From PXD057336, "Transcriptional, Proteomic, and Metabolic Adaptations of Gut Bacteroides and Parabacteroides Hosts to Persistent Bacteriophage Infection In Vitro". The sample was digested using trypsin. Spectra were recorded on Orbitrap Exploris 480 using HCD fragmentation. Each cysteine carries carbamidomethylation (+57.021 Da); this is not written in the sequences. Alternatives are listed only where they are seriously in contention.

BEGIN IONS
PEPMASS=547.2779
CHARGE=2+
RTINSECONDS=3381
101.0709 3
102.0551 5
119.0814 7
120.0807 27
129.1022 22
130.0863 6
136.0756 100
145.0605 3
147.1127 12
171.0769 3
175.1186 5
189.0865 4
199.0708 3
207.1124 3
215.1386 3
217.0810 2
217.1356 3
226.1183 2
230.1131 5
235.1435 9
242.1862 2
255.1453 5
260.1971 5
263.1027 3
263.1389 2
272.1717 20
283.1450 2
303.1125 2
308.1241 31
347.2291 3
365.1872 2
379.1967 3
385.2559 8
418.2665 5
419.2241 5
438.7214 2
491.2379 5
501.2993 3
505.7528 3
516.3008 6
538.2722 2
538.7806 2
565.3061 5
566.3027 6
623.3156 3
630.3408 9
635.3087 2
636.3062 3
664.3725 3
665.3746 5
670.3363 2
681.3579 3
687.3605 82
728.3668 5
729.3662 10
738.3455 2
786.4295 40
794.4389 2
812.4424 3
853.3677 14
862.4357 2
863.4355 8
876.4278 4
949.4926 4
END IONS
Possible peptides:
- SGYVGNMIPR	0.99
Modified residues: none; Calculated mass: 1092.5386 Da; Mass error: +2.4 ppm; Bonds covered: 8 of 9
Interpreted peaks:
- Y immonium, 136.08
- b2, 145.06
- y1, 175.12
- internal YV-CO, 235.14
- y2-NH3, 255.15
- internal YV, 263.14
- y2, 272.17
- internal GNM, 303.11
- b3, 308.12
- y3, 385.26
- y4, 516.30
- prec-H2O++, 538.27
- y5, 630.34
- y6-NH3, 670.34
- y6, 687.36
- y7, 786.43
- y8, 949.49